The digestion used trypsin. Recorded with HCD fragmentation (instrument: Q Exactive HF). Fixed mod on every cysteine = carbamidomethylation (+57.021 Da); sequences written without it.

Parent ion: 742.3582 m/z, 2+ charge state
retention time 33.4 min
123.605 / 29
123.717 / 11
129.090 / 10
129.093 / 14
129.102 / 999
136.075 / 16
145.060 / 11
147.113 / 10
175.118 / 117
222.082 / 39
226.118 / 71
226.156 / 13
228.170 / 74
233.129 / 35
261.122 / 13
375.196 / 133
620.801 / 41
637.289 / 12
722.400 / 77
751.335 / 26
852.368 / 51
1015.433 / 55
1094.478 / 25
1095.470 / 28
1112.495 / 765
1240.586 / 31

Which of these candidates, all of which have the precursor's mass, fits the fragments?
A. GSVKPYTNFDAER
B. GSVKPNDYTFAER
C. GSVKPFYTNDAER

Choose A, GSVKPYTNFDAER.

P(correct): 99%
Peak assignments:
1112.495 → y9+
375.196 → y3+
175.118 → y1+
228.170 → VK internal
226.118 → b3-H2O+
1015.433 → y8+
852.368 → y7+
620.801 → y10++
233.129 → PY-CO internal
1240.586 → y10+
1095.470 → y9-NH3+
751.335 → y6+
1094.478 → y9-H2O+
136.075 → imm(Y)
226.156 → KP internal
261.122 → PY internal
637.289 → y5+
145.060 → b2+